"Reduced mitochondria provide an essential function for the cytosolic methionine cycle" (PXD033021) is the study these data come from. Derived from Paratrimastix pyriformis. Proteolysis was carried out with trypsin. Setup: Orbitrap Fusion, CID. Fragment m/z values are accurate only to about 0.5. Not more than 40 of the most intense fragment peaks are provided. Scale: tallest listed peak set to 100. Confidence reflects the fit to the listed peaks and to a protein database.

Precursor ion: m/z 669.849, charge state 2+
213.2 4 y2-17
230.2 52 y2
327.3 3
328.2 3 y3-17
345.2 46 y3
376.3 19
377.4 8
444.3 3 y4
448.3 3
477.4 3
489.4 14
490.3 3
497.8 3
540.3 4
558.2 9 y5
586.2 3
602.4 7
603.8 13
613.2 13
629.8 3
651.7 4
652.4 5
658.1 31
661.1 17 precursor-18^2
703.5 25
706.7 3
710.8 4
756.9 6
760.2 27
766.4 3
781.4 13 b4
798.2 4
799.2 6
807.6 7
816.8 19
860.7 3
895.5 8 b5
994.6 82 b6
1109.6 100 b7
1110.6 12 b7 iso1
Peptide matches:
1. (tmt)-FYQINVDPN, high, 99%
Protein: Tenascin (PAPYR_951, A0ABQ8UT77)
Position in protein: 1676-1684
Species: Paratrimastix pyriformis
Cleavage: one end was not made by the enzyme